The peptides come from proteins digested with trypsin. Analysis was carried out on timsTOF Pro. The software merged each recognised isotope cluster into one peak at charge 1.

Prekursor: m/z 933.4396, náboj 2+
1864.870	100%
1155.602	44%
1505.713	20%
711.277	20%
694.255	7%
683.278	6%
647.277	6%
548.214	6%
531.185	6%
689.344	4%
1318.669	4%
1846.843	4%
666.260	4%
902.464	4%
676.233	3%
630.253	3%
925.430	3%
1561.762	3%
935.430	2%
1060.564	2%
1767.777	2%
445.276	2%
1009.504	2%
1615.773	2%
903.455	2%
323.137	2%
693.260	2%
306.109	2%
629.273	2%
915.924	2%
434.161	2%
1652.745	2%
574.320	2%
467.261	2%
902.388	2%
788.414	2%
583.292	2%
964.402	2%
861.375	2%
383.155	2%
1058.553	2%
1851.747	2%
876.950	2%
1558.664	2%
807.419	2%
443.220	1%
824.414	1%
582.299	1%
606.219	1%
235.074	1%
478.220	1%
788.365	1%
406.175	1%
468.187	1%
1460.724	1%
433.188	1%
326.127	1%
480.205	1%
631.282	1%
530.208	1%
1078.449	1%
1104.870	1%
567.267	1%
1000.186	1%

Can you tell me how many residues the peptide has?
17 amino acid residues.

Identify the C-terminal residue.
It is lysine (K).

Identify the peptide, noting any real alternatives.
CMAQNYPGVNVDELGQK
Confidence: fairly confident, 90%

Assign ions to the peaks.
406.175 is int(QNY) | 434.161 is b(4) | 443.220 is y(8)-NH3²⁺ | 445.276 is y(4) | 467.261 is int(PGVNV) | 574.320 is y(5) | 689.344 is y(6) | 693.260 is b(6)-H2O | 788.414 is y(7) | 902.464 is y(8) | 964.402 is b(9) | 1058.553 is y(10) | 1078.449 is b(10) | 1155.602 is y(11) | 1318.669 is y(12)

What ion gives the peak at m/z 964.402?
Peak at m/z 964.402, assigned b(9): the first 9 residues (CMAQNYPGV), charge 1+.

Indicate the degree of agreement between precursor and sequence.
Theoretical m/z = 933.4297, thus error = +10.6 ppm.

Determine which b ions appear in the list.
b4, b9 and b10.

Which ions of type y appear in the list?
y4, y5, y6, y7, y8, y10, y11 and y12.